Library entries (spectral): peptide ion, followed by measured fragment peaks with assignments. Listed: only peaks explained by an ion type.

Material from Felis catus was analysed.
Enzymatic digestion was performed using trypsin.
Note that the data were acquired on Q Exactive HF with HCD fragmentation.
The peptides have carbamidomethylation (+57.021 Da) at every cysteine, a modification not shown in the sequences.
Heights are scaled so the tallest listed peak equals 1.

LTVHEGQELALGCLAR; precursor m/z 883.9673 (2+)
peak 175.119 / 0.29 = y1
peak 197.129 / 0.12 = b2-H2O
peak 215.140 / 0.14 = b2
peak 366.177 / 0.14 = int(VHE)
peak 423.272 / 0.18 = a4
peak 451.269 / 0.16 = b4
peak 576.294 / 0.21 = y5
peak 689.375 / 0.14 = y6
peak 727.366 / 0.40 = y13++
peak 760.413 / 0.22 = y7
peak 873.500 / 0.18 = y8
peak 1002.545 / 0.25 = y9
peak 1130.594 / 0.12 = y10
peak 1187.623 / 1.00 = y11
peak 1316.666 / 0.70 = y12
peak 1453.720 / 0.18 = y13
ID confidence: high, 99%

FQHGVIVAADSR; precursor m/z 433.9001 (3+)
peak 72.082 / 0.43 = imm(V)
peak 84.045 / 0.09 = imm(Q-NH3)
peak 86.097 / 1.00 = imm(L/I)
peak 88.040 / 0.01 = imm(D)
peak 101.072 / 0.05 = imm(Q)
peak 110.072 / 0.07 = imm(H)
peak 112.087 / 0.03 = imm(R-NH3)
peak 115.087 / 0.04 = int(AA-CO)
peak 120.081 / 0.20 = imm(F)
peak 143.082 / 0.03 = int(AA)
peak 158.093 / 0.05 = y1-NH3
peak 175.119 / 0.19 = y1
peak 195.088 / 0.03 = int(HG)
peak 262.151 / 0.37 = y2
peak 294.157 / 0.04 = int(HGV)
peak 377.182 / 0.03 = y3
peak 413.194 / 0.03 = b3
peak 448.215 / 0.07 = y4
peak 470.216 / 0.03 = b4
peak 519.252 / 0.11 = y5
peak 569.281 / 0.07 = b5
peak 618.322 / 0.03 = y6
peak 682.362 / 0.09 = b6
ID confidence: high, 99%